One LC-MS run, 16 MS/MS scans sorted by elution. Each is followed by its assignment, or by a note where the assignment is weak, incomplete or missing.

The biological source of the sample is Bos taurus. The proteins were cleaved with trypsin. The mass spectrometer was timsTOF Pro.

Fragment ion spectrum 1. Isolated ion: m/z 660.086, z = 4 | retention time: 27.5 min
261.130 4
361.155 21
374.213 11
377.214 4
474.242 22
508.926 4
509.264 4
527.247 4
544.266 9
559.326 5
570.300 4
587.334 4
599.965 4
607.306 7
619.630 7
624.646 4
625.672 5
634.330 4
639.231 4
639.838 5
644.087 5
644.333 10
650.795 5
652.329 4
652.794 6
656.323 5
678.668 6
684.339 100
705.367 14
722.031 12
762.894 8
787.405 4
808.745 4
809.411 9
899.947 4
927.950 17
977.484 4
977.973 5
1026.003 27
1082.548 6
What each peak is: 705.367 is y12++ | 762.894 is y13++ +D | 508.926 is y13+++ | 599.965 is y16+++ +SAD | 927.950 is y17++ +G | 977.484 is y18++ +V | 1026.003 is y19++ +P | 684.339 is y19+++ | 1082.548 is y20++ +L | 722.031 is y20+++ | 808.745 is y22+++ +M(ox)L | 361.155 is b3+ +NVM(ox) | 474.242 is b4+ +L | 570.300 is b5-NH3+ | 644.087 is p-CH4SO++++ | 261.130 is int M(ox)L | 374.213 is int M(ox)LL | 527.247 is int PVGSAD | 509.264 is y13+++ isotope | 644.333 is p-CH4SO++++ isotope
Sequence: NVM(ox)LLPVGSADDGAHSQNEKLNRR (0.90)

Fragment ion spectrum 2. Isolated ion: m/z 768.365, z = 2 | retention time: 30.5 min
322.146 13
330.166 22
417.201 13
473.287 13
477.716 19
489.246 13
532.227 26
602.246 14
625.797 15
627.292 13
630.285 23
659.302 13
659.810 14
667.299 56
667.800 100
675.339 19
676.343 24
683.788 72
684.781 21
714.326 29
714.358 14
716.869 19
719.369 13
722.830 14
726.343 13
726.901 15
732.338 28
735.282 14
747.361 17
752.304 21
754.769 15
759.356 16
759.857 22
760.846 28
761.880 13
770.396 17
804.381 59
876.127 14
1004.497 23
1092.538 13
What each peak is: 675.339 is y6+ | 804.381 is y7+ +E | 1004.497 is y9+ +SI | 330.166 is b3+ +SLE | 532.227 is b5+ +DS | 732.338 is b7+ +SI | 659.302 is y12-H2O++ | 714.326 is b7-H2O+ | 759.356 is p-H2O++ | 659.810 is y12-H2O++ isotope | 759.857 is p-H2O++ isotope
Sequence: SLEDSSIEDSGQLR (0.90)

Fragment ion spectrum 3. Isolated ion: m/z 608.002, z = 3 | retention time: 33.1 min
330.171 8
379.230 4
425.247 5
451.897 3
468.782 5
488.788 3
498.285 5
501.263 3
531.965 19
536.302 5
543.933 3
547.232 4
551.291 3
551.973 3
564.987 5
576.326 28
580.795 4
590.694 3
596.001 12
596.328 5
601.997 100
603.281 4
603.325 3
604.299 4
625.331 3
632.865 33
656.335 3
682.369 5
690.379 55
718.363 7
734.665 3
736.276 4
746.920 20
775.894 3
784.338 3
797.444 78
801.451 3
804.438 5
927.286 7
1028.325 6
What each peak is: 468.782 is y8++ | 576.326 is y10++ +SQ | 632.865 is y11++ +L | 690.379 is y12++ +D | 746.920 is y13++ +L | 498.285 is y13+++ | 797.444 is y14++ +T | 531.965 is y14+++ | 564.987 is y15+++ +V | 330.171 is b3+ +EVT | 601.997 is p-H2O+++
Sequence: EVTLDLSQHQGIAVRR (0.90)

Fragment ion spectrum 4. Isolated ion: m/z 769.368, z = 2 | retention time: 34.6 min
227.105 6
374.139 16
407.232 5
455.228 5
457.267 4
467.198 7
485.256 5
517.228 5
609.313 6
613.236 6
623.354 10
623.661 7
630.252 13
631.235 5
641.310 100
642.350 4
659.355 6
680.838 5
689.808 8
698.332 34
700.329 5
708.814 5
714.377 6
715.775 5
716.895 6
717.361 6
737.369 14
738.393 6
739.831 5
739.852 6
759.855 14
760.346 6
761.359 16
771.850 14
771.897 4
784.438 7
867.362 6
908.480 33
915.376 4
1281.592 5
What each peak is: 623.354 is y5+ | 908.480 is y8+ +PTS | 1281.592 is y11+ +PEM(ox) | 641.310 is y11++ | 698.332 is y12++ +N | 630.252 is b6+ | 915.376 is b9+ +PTS | 609.313 is y11-CH4SO++ | 689.808 is y12-NH3++ | 613.236 is b6-NH3+ | 737.369 is p-CH4SO++ | 374.139 is int PEM(ox)
Sequence: AANPEM(ox)PTSFTLSR (0.90)

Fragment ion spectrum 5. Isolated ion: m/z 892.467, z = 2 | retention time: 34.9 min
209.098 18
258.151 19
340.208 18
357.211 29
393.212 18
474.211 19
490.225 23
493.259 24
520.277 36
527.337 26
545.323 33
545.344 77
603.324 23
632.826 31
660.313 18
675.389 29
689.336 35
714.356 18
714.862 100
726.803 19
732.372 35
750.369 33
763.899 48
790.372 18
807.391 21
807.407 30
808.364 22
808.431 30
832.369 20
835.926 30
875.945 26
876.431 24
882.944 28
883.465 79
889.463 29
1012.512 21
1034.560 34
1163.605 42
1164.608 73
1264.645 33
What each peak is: 545.344 is y5+ | 1034.560 is y10+ | 1163.605 is y11+ +E | 1264.645 is y12+ +T | 632.826 is y12++ | 714.356 is y13++ +Y | 763.899 is y14++ +V | 807.407 is y15++ +S | 835.926 is y16++ +G | 357.211 is b4+ | 520.277 is b5+ +Y | 750.369 is b7+ +TE | 807.391 is b8+ +G | 603.324 is b6-H2O+ | 883.465 is p-H2O++
Sequence: LGSVYTEGGFVEGVNKK (0.99)

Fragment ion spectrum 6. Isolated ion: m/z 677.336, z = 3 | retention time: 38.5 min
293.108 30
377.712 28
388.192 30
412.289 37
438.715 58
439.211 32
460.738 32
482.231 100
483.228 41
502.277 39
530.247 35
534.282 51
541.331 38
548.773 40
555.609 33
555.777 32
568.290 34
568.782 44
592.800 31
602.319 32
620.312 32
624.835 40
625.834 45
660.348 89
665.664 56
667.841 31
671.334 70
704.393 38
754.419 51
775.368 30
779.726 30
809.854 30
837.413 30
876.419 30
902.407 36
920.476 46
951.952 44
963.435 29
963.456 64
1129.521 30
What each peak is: 502.277 is y4+ | 660.348 is y6+ +SA | 775.368 is y7+ +D | 388.192 is y7++ | 876.419 is y8+ +T | 438.715 is y8++ | 963.456 is y9+ +S | 482.231 is y9++ | 809.854 is y14++ | 412.289 is b4+ | 541.331 is b5+ +E | 704.393 is b6+ +Y | 920.476 is b8+ +ES | 460.738 is b8++ | 534.282 is b9++ +F | 568.782 is b10-H2O++ | 671.334 is p-H2O+++
Sequence: KVAIEYESFSTDSAFHAK (0.99)

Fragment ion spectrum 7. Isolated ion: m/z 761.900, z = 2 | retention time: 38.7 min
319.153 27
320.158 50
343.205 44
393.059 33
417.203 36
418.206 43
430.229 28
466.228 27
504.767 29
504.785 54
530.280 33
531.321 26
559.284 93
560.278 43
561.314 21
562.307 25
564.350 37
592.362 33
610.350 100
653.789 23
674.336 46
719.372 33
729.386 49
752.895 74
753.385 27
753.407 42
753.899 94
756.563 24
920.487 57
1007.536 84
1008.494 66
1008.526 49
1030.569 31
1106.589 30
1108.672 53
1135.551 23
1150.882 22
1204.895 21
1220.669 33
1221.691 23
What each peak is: 466.228 is y4+ | 920.487 is y8+ | 1007.536 is y9+ +S | 1106.589 is y10+ +V | 610.350 is y11++ +L | 417.203 is b4+ | 674.336 is b7+ +VSA | 561.314 is y5-H2O+ | 752.895 is p-H2O++ | 753.385 is p-NH3++
Sequence: SSELVSANRLFGDK (0.90)

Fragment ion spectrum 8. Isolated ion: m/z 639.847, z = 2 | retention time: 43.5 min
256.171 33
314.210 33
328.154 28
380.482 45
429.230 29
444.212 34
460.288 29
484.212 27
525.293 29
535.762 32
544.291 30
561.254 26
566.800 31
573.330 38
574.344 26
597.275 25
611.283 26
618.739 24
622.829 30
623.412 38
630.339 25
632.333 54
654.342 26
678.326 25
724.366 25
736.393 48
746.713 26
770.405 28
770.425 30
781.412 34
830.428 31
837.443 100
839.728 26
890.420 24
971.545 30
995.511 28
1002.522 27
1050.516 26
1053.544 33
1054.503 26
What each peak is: 573.330 is y5+ | 736.393 is y6+ +Y | 837.443 is y7+ +T | 256.171 is b3+ +VGV
Sequence: VGVWTYNIQAK (0.90)

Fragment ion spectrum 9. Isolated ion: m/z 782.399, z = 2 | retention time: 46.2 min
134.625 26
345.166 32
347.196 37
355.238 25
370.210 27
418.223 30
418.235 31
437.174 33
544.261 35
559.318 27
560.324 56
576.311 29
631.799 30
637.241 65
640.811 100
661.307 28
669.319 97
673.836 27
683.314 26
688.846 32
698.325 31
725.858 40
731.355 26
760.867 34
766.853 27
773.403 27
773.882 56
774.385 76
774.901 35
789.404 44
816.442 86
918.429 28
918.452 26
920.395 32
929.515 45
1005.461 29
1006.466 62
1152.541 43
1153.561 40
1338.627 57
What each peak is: 347.196 is y3+ +AEK | 418.235 is y4+ +A | 789.404 is y7+ +EEL | 918.452 is y8+ +E | 1005.461 is y9+ +S | 1152.541 is y10+ +F | 640.811 is y11++ +Q | 669.319 is y12++ +G | 725.858 is y13++ +L | 559.318 is b5+ | 631.799 is y11-H2O++ | 773.403 is p-H2O++ | 773.882 is p-NH3++ | 774.385 is p-NH3++ isotope
Sequence: LLGQFSEEELAAEK (0.99)

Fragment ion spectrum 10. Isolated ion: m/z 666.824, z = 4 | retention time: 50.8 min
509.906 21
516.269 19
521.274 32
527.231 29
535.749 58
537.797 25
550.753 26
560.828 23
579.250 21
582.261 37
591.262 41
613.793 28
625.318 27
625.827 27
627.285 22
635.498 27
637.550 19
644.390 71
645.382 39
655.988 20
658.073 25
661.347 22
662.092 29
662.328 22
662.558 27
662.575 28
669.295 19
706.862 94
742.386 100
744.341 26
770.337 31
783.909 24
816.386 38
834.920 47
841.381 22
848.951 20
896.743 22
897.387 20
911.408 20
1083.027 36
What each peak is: 644.390 is y5+ | 706.862 is y11++ | 742.386 is y12++ +A | 834.920 is y14++ +GQ | 770.337 is b7+ | 527.231 is b10++ +PEG | 591.262 is b11++ +Q | 582.261 is b11-H2O++ | 662.328 is p-H2O++++ | 662.575 is p-NH3++++
Sequence: VTYHPDGPEGQAYEIDFTPPFRK (0.90)

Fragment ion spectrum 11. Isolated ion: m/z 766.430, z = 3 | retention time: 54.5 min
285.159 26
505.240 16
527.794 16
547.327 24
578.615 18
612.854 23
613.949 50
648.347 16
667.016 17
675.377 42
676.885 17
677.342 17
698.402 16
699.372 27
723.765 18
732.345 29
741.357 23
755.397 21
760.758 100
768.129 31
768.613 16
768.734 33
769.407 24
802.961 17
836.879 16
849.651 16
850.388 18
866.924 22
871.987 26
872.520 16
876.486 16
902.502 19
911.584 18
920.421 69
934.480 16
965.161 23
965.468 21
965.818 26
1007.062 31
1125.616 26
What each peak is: 547.327 is y5+ | 675.377 is y6+ +Q | 902.502 is y8+ +QV | 802.961 is y14++ | 1007.062 is y18++ | 285.159 is b3+ +GNL | 698.402 is b13++ | 760.758 is p-NH3+++
Sequence: GNLASIHSLKFNLQVQSLATR (0.90)

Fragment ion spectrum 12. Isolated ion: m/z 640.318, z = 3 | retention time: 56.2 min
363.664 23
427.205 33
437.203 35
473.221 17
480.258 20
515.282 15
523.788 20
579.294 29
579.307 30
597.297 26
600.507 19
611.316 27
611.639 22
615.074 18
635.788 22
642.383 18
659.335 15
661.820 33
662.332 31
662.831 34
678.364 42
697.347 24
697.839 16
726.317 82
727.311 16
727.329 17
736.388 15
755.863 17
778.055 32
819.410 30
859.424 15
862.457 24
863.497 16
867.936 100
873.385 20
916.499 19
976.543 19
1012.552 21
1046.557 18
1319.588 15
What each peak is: 427.205 is y3+ +HDR | 726.317 is y6+ +PSD | 363.664 is y6++ | 873.385 is y7+ +F | 437.203 is y7++ | 661.820 is y12++ | 697.347 is y13++ +A | 819.410 is y15++ +PF | 867.936 is y16++ +P | 597.297 is b6+ | 862.457 is b9+ +PPA | 1046.557 is b11+ +LA | 859.424 is y16-NH3++ | 579.294 is b6-H2O+
Sequence: SPPPFAPPALAFPSDHDR (0.90)

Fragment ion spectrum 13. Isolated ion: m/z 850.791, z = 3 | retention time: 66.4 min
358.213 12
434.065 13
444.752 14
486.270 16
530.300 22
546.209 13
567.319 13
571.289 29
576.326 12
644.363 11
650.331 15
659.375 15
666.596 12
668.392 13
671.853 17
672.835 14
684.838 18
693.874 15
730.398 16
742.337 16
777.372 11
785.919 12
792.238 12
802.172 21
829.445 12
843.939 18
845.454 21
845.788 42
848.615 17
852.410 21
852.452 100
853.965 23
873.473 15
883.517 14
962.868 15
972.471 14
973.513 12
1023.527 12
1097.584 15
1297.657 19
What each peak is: 530.300 is y9++ | 873.473 is y15++ | 973.513 is y17++ +LS | 1097.584 is y19++ +FT | 444.752 is y7-NH3++ | 486.270 is b4-H2O+
Sequence: KLDFTLSPSFQNLGPLIEQM(ox)KK (0.60)

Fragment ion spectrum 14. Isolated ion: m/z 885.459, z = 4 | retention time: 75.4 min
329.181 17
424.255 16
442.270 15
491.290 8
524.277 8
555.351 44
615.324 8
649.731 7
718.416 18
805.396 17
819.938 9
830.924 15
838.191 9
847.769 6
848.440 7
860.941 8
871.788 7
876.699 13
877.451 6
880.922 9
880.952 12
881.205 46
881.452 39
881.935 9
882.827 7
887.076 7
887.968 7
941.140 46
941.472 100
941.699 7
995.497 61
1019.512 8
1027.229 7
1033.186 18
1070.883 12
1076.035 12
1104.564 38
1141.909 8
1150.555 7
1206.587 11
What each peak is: 830.924 is y14++ | 1076.035 is y18++ | 1206.587 is y20++ +NF | 941.140 is y24+++ | 995.497 is y25+++ +Y | 1033.186 is y26+++ +I | 1070.883 is y27+++ +L | 1104.564 is y28+++ +T | 329.181 is b3+ +VQT | 442.270 is b4+ +L | 555.351 is b5+ +I | 718.416 is b6+ +Y | 424.255 is b4-H2O+ | 880.952 is p-H2O++++ | 881.205 is p-NH3++++ | 491.290 is int TLIY | 881.452 is p-NH3++++ isotope | 941.472 is y24+++ isotope
Sequence: VQTLIYPALQNFDFDLPSYRENAHYPVLSK (0.90)

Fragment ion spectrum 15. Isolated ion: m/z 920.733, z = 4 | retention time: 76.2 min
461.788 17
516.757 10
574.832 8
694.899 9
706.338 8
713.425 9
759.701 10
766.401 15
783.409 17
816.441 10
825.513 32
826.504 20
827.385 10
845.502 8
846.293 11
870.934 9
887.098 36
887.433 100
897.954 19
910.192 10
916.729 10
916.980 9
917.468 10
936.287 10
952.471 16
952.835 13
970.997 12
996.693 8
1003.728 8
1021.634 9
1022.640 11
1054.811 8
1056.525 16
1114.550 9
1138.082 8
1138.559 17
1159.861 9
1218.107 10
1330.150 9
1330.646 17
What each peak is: 766.401 is y14++ | 970.997 is y17++ +FYV | 1056.525 is y19++ +GN | 1138.082 is y20++ +Y | 1330.150 is y24++ | 887.098 is y24+++ | 952.471 is y26+++ +PV | 825.513 is b7+ | 461.788 is b8++ +P | 1021.634 is b9+ +V | 694.899 is b13-NH3++ | 887.433 is y24+++ isotope | 1022.640 is b9+ isotope | 1330.646 is y24++ isotope
Sequence: IEKLELVPVPESAYGNFYVGDAYLVLHTTQASR (0.60)

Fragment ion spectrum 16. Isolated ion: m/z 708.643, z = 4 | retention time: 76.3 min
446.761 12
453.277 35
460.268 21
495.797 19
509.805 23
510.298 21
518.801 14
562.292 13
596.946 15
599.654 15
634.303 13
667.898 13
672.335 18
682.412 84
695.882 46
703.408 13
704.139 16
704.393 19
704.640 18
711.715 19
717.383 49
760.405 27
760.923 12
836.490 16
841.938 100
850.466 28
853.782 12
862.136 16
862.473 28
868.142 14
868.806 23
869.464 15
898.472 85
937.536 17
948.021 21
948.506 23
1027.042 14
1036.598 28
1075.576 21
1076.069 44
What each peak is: 703.408 is y6+ | 850.466 is y7+ +F | 695.882 is y12++ | 760.405 is y13++ +E | 841.938 is y14++ +Y | 898.472 is y15++ +L | 948.021 is y16++ +V | 1027.042 is y18++ +GT | 1075.576 is y19++ +P | 717.383 is y19+++ | 868.142 is y23+++ | 682.412 is b6+ | 836.490 is b8+ +PG | 937.536 is b9+ +T | 1036.598 is b10+ +V | 518.801 is b10++ | 460.268 is b9-H2O++ | 509.805 is b10-H2O++ | 510.298 is b10-NH3++ | 862.473 is b16-NH3++ | 704.139 is p-H2O++++ | 704.393 is p-NH3++++ | 704.640 is p-NH3++++ isotope | 1076.069 is y19++ isotope
Sequence: TKPLLEPGTVLYEGELLQFAEDIKK (0.90)